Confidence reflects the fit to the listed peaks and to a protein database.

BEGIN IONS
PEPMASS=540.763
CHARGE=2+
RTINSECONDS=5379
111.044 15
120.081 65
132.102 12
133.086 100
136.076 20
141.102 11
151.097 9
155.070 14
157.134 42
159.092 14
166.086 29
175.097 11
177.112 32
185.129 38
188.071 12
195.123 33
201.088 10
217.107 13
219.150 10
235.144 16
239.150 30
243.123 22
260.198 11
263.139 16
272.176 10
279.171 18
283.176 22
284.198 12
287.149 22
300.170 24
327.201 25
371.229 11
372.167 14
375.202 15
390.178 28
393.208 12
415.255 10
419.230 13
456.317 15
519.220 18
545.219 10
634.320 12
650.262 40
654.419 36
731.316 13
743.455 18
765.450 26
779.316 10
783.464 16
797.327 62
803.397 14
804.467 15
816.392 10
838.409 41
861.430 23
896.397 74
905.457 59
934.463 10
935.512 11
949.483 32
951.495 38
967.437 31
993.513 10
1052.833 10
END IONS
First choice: IAVFMEHSF (confidence 99%)
Chemical formula: C51H73N11O13S; Calculated mass: 1079.5110 Da; Cleavages seen: 7 of 8; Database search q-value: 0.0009; Protein match: Guanylate-binding protein 4 (GBP4, Q96PP9); Residues: 379-387; Taxon: Homo sapiens
Fragment annotation: 166.086 -> y1 | 390.178 -> y3 | 519.220 -> y4 | 650.262 -> y5 | 797.327 -> y6 | 896.397 -> y7 | 967.437 -> y8 | 185.129 -> b2 | 284.198 -> b3 | 372.167 -> y3-H2O | 779.316 -> y6-H2O | 157.134 -> a2 | 545.219 -> int FMEH | 120.081 -> imm(F)

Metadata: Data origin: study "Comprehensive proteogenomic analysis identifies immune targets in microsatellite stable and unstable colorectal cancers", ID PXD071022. Sample origin: Homo sapiens. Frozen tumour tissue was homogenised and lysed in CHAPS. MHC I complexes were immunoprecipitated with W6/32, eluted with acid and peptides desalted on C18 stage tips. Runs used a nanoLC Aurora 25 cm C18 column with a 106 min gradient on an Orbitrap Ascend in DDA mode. Conditions of this sample: material: primary tumor tissue (sigmoid colon); clinical group: colon adenocarcinoma; extract: HLA class I peptides (W6/32 immunoprecipitation). Proteolytic digestion was not part of the sample preparation. These spectra were measured on Orbitrap Ascend.